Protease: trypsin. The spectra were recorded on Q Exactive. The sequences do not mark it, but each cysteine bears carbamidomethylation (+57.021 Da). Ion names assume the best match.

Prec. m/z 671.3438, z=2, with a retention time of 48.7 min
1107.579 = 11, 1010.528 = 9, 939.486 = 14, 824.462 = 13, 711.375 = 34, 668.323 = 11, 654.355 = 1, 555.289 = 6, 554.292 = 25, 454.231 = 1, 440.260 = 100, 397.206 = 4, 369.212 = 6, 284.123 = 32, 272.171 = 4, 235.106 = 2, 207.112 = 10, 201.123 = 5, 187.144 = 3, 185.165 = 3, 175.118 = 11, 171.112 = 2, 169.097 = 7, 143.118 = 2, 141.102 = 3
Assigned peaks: 175.118 = y1 +R, 272.171 = y2 +P, 440.260 = y4 +PA, 555.289 = y5 +D, 654.355 = y6 +V, 711.375 = y7 +G, 824.462 = y8 +L, 939.486 = y9 +D, 1010.528 = y10 +A, 1107.579 = y11 +P, 554.292 = y11++, 235.106 = b2 +FS, 207.112 = a2, 141.102 = int PA-CO, 143.118 = int LG-CO, 169.097 = int PA, 171.112 = int LG, 284.123 = int PAD, 397.206 = int PADL, 454.231 = int PADLG
Best candidate: FSPADLGVDPAPR, very high, 99%
Mods: none
Monoisotopic mass: 1340.6725 Da
Precursor error: +0.4 ppm
Share of listed intensity explained: 91%
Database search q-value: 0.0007
Precursor neutral mass: 1340.673 Da
Residues the ladder does not order: F1-S2, P10-A11